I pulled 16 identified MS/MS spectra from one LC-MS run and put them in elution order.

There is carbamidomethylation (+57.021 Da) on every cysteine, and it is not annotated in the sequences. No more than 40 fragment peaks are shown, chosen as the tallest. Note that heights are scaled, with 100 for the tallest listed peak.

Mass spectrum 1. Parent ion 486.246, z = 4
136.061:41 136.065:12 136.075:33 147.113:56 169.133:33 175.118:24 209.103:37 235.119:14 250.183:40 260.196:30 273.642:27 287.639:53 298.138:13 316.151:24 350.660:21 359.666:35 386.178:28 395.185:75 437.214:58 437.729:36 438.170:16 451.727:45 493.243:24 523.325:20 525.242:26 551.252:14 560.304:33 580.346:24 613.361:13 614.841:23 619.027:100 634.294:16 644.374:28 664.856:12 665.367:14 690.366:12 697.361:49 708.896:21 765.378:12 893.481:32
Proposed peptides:
1. HALDHGSAIM(ox)PVHGNELK, 0.99
Peaks accounted for:
ion	m/z
y1	147.11
y2	260.20
y5	560.30
y6	697.36
y8	893.48
b2	209.10
b4	437.21
b5++	287.64
b6++	316.15
b7++	359.67
b8++	395.19
b9++	451.73
b10++	525.24
b7-H2O++	350.66
b8-H2O++	386.18
int. HGNE	438.17
int. PVHGNE	634.29

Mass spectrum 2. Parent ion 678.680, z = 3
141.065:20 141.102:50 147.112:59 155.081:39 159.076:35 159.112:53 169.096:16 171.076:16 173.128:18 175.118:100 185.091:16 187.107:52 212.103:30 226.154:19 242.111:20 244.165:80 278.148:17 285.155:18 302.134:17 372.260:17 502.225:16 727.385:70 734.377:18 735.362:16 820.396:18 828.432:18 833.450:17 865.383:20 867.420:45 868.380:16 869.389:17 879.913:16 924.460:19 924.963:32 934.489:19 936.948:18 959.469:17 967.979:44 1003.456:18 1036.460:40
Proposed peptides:
1. VSDATNRYEVENNGIKPK, 0.90
Peaks accounted for:
ion	m/z
y1	147.11
y2	244.17
y3	372.26
y16++	924.46
y17++	967.98
b2	187.11
b3	302.13
b9	1036.46
y2-H2O	226.15
y17-NH3++	959.47
b2-H2O	169.10
a2	159.11
int. NGI	285.16
y16++ isotope	924.96

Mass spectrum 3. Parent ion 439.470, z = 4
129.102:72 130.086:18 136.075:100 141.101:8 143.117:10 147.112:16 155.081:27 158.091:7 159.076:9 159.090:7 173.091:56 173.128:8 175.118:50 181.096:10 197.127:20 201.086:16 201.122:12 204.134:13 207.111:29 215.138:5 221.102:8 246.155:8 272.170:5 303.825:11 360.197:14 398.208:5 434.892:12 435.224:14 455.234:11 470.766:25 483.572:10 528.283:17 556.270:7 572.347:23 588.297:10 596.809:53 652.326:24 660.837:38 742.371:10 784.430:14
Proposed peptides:
1. AEAYQHDRPDLVNAR, 0.99
Peaks accounted for:
ion	m/z
y1	175.12
y2	246.16
y3	360.20
y5	572.35
y7	784.43
y8++	470.77
y9++	528.28
y10++	596.81
y10+++	398.21
y11++	660.84
y12++	742.37
b2	201.09
y1-NH3	158.09
y10-NH3++	588.30
y11-NH3++	652.33
a2	173.09
Y immonium	136.08

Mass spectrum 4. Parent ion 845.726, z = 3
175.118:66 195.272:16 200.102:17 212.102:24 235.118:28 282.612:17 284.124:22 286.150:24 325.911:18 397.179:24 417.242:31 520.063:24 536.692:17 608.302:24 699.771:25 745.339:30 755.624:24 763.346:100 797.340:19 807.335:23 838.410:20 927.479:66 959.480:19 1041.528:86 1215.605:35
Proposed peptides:
1. HPGQQSQPNGQTSM(ox)GGPGQEVLER, 0.90
Peaks accounted for:
ion	m/z
y1	175.12
y3	417.24
y8	927.48
y10	1041.53
b2	235.12
b7	763.35
y2-H2O	286.15
b7-H2O	745.34
int. PN	212.10
int. QPNG	397.18

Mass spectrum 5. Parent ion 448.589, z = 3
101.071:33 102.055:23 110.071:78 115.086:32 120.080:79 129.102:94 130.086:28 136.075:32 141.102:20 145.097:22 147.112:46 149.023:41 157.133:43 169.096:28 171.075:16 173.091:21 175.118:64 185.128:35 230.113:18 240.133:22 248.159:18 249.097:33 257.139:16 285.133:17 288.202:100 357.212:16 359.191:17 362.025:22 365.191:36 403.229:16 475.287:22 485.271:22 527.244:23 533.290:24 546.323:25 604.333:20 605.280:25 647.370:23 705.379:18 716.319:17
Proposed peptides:
1. IAATPAATTATQVK, 0.90
Peaks accounted for:
ion	m/z
y1	147.11
y4	475.29
y5	546.32
y6	647.37
b2	185.13
b4	357.21
y1-H2O	129.10
y1-NH3	130.09
y10-H2O++	485.27
a2	157.13
int. PAA	240.13
Q immonium	101.07

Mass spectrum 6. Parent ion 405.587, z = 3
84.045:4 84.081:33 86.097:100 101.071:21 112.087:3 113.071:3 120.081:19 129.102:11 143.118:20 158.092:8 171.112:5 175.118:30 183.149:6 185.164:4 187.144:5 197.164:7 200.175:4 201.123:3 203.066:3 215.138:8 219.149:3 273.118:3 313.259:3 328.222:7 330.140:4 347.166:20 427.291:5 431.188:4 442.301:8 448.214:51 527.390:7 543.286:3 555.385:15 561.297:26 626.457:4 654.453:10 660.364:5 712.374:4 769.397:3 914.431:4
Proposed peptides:
1. KVTLLVITGDR, 0.99
Peaks accounted for:
ion	m/z
y1	175.12
y3	347.17
y4	448.21
y5	561.30
y6	660.36
b4	442.30
b5	555.39
b6	654.45
y1-NH3	158.09
y2-NH3	273.12
y3-NH3	330.14
y4-NH3	431.19
y5-H2O	543.29
a2	200.18
a5	527.39
a6	626.46
int. TL-CO	187.14
int. VT	201.12
int. TL	215.14
int. TLL	328.22
int. VTLL	427.29
K-NH3 immonium	84.08
L/I immonium	86.10
R-NH3 immonium	112.09

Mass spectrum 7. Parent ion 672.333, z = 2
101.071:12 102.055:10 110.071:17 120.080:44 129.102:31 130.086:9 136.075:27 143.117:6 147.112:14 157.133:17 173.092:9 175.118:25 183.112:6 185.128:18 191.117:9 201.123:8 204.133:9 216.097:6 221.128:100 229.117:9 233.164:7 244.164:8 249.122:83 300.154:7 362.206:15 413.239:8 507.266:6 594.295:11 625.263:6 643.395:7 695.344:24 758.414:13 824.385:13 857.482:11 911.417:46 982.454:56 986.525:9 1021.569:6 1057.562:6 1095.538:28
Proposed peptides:
1. TFIASETSAFNR, 0.99
Peaks accounted for:
ion	m/z
y1	175.12
y4	507.27
y5	594.30
y6	695.34
y7	824.39
y8	911.42
y9	982.45
y10	1095.54
b2	249.12
b3	362.21
a2	221.13
int. IA-CO	157.13
int. IA	185.13
E immonium	102.06
F immonium	120.08

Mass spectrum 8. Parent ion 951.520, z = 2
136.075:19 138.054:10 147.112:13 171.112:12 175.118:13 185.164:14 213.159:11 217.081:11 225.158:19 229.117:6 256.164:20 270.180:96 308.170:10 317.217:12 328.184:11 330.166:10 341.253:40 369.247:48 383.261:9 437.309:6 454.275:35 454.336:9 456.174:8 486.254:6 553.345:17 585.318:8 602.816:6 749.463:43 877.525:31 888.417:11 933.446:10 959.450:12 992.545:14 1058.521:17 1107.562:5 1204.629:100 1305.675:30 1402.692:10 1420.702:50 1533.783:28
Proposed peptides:
1. LGVVIDTPDDGAPVVHAVK, 0.99
Peaks accounted for:
ion	m/z
y1	147.11
y3	317.22
y4	454.28
y5	553.35
y7	749.46
y9	877.53
y10	992.55
y12	1204.63
y12++	602.82
y13	1305.68
y14	1420.70
y15	1533.78
b2	171.11
b3	270.18
b4	369.25
y14-H2O	1402.69
a4	341.25
int. VI-CO	185.16
int. VI	213.16
int. DT	217.08
int. ID	229.12
int. GVV	256.16
int. VHA	308.17
int. VID	328.18
int. IDT	330.17

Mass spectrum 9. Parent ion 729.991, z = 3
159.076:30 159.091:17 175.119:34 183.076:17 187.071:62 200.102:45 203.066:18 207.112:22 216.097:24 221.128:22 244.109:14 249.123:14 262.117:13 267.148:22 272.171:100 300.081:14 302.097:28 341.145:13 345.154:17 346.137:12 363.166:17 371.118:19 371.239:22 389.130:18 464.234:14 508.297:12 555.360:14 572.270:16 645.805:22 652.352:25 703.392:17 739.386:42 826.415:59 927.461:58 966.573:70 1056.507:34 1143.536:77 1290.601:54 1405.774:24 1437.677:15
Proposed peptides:
1. ADDSFNTFFSETSSGSHVPR, 0.99
Peaks accounted for:
ion	m/z
y1	175.12
y2	272.17
y3	371.24
y4	508.30
y6	652.35
y7	739.39
y8	826.42
y9	927.46
y9++	464.23
y10	1056.51
y11	1143.54
y11++	572.27
y12	1290.60
y12++	645.81
y13	1437.68
b2	187.07
b3	302.10
b4	389.13
b4-H2O	371.12
a2	159.08
int. DS	203.07
int. NT	216.10
int. TF-CO	221.13
int. TF	249.12
int. FN	262.12
int. FNT-H2O	345.15
int. FNT	363.17

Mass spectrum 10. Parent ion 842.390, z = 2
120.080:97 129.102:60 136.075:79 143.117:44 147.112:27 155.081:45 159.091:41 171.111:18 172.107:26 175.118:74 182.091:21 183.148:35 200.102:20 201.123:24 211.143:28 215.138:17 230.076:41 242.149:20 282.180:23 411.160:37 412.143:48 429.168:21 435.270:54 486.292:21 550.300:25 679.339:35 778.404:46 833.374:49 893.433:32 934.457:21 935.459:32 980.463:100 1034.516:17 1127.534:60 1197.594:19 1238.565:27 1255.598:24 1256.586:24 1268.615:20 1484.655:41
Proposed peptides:
1. QAGGDQFSDVEDFLR, 0.90
Peaks accounted for:
ion	m/z
y1	175.12
y3	435.27
y4	550.30
y5	679.34
y6	778.40
y7	893.43
y8	980.46
y9	1127.53
y10	1255.60
y13	1484.66
b2	200.10
b5	429.17
y10-NH3	1238.57
b2-H2O	182.09
b5-H2O	411.16
b5-NH3	412.14
a2	172.11
parent-H2O++	833.37
int. GGD	230.08
F immonium	120.08

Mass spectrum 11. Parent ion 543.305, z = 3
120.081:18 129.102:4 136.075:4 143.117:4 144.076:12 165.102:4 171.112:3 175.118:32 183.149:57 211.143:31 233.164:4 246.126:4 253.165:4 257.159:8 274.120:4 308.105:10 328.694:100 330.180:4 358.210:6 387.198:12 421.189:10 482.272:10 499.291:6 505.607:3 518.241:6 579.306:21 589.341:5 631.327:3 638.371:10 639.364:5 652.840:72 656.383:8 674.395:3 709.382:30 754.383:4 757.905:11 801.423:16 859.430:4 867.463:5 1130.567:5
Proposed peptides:
1. IPIFCIIDIRPDR, 0.99
Peaks accounted for:
ion	m/z
y1	175.12
y3	387.20
y5	656.38
y5++	328.69
y8++	499.29
y9++	579.31
y10++	652.84
y11++	709.38
y12++	757.91
y12+++	505.61
b2	211.14
b5	631.33
y5-H2O	638.37
y6-NH3	754.38
y7-NH3	867.46
a2	183.15
int. CI-CO	246.13
int. CI	274.12
int. FC	308.11
int. PIF	358.21
int. IFC	421.19
int. DIRP	482.27
int. PIFC	518.24
F immonium	120.08

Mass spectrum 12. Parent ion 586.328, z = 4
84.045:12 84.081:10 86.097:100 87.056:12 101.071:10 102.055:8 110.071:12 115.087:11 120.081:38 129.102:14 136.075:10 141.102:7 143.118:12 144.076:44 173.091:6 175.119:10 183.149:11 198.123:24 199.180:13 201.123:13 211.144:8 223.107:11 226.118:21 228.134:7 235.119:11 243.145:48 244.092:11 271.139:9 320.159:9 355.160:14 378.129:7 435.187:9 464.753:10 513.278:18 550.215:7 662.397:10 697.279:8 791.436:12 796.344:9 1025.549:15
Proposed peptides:
1. LLDAGVAPQEIPLPHEFLINR, 0.90
Peaks accounted for:
ion	m/z
y1	175.12
y5	662.40
y6	791.44
y7++	464.75
y8	1025.55
y8++	513.28
a2	199.18
int. AGV	228.13
int. DAG	244.09
int. PQE	355.16
E-H2O immonium	84.05
L/I immonium	86.10
N immonium	87.06
Q immonium	101.07
E immonium	102.06
H immonium	110.07
F immonium	120.08

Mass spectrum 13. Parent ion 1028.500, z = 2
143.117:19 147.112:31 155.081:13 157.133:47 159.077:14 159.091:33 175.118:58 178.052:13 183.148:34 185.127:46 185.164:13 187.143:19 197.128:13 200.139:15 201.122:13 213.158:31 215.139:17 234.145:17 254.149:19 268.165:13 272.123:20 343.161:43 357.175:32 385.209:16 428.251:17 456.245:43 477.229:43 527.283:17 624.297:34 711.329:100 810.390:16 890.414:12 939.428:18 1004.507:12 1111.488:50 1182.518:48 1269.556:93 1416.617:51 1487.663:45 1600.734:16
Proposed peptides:
1. AIGDVLAFSAGDEVSFGGESK, 0.99
Peaks accounted for:
ion	m/z
y1	147.11
y2	234.15
y5	477.23
y6	624.30
y7	711.33
y8	810.39
y9	939.43
y11	1111.49
y12	1182.52
y13	1269.56
y14	1416.62
y15	1487.66
y16	1600.73
b2	185.13
b4	357.18
b5	456.25
a2	157.13
a5	428.25
int. SA	159.08
int. VL-CO	185.16
int. VL	213.16
int. GDV	272.12
int. IGDV	385.21

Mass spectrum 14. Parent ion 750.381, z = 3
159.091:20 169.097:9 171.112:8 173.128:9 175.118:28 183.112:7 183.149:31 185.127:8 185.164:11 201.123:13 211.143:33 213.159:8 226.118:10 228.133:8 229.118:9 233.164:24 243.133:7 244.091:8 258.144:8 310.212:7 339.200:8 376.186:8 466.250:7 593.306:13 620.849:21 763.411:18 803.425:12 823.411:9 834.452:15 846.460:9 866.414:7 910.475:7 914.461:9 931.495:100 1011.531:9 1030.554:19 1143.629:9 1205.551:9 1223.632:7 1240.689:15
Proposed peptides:
1. WPGSIGGVSYSNIPAGLAAFER, 0.90
Peaks accounted for:
ion	m/z
y1	175.12
y3++	226.12
y5	593.31
y7	763.41
y8	834.45
y9	931.50
y9++	466.25
b12	1205.55
y9-NH3	914.46
b9-H2O	823.41
int. PA	169.10
int. IG	171.11
int. SI-CO	173.13
int. SI-H2O	183.11
int. IP-CO	183.15
int. LA	185.13
int. SI	201.12
int. IP	211.14
int. NI	228.13
int. GSI	258.14
int. IPAG	339.20
W immonium	159.09

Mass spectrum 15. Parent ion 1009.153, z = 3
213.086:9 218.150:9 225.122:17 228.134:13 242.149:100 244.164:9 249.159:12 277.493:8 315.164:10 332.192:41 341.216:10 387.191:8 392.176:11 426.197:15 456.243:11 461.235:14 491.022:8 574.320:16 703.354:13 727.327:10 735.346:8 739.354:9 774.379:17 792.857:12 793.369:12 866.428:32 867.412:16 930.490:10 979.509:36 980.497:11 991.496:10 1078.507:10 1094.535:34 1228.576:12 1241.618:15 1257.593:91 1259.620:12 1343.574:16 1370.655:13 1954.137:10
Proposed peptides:
1. LQVDFDKYMSELDAIYDLYELENAK, 0.99
Peaks accounted for:
ion	m/z
y2	218.15
y3	332.19
y4	461.24
y5	574.32
y6	703.35
y7	866.43
y8	979.51
y9	1094.54
y10	1257.59
b2	242.15
b3	341.22
b4	456.24
b12++	735.35
b13++	792.86
y3-NH3	315.16
b2-NH3	225.12
b8-H2O	991.50
int. QV	228.13

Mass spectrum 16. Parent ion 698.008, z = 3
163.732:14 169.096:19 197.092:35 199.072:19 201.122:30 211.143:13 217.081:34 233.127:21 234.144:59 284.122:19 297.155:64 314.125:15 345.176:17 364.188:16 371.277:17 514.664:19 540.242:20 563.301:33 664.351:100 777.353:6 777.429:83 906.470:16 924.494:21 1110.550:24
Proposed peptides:
1. (ac)-ATDPAQQDLDAFLTSIESK, 0.90
Peaks accounted for:
ion	m/z
y2	234.14
y5	563.30
y6	664.35
y7	777.43
y8	924.49
y10	1110.55
y3-H2O	345.18
y8-H2O	906.47
b2-H2O	197.09
int. PA	169.10
int. TD-H2O	199.07
int. SI	201.12
int. TD	217.08
int. DPA	284.12
int. PAQ	297.16

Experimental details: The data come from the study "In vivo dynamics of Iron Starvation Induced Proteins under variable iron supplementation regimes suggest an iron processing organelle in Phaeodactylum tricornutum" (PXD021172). The biological source of the sample is Phaeodactylum tricornutum. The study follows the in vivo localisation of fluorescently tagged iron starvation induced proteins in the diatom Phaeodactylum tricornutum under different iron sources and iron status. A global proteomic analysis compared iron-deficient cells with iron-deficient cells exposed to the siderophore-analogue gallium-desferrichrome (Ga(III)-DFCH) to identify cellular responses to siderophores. Recorded for this sample: material: cells. Digestion enzyme: trypsin. Measured on Q Exactive Plus.